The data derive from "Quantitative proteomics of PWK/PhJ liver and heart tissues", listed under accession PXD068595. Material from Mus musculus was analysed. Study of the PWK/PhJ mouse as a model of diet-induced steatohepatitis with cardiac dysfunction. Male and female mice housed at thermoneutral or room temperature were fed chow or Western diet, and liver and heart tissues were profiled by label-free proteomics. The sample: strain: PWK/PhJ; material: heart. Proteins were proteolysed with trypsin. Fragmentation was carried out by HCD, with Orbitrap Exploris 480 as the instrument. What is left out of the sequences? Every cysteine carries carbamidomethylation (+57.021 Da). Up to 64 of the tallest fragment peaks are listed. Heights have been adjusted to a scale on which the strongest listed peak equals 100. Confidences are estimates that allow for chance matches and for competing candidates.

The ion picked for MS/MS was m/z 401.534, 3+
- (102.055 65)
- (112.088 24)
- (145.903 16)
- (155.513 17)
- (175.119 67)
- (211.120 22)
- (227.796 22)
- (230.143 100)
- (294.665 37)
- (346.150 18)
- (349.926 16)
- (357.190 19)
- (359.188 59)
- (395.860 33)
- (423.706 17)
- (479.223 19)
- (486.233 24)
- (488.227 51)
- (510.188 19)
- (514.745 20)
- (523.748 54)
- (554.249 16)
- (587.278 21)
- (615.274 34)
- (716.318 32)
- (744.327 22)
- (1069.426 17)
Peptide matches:
  AREEEEQRR (confidence 99%)
Modified residues: none
Bonds covered: 6 of 8
Protein: Nexilin (Nexn, Q7TPW1)
Protein positions: 454-462
Order taken from the database: A1-R2, Q7-R8
Annotated peaks: 102.055 [E immonium] | 112.088 [R-NH3 immonium] | 175.119 [y1] | 211.120 [b2-NH3] | 230.143 [y3^2+] | 294.665 [y4^2+] | 357.190 [b3] | 359.188 [y5^2+] | 395.860 [precursor-NH3^3+] | 423.706 [y6^2+] | 479.223 [y7-H2O^2+] | 486.233 [b4] | 488.227 [y7^2+] | 514.745 [b8^2+] | 587.278 [a5] | 615.274 [b5] | 716.318 [a6] | 744.327 [b6]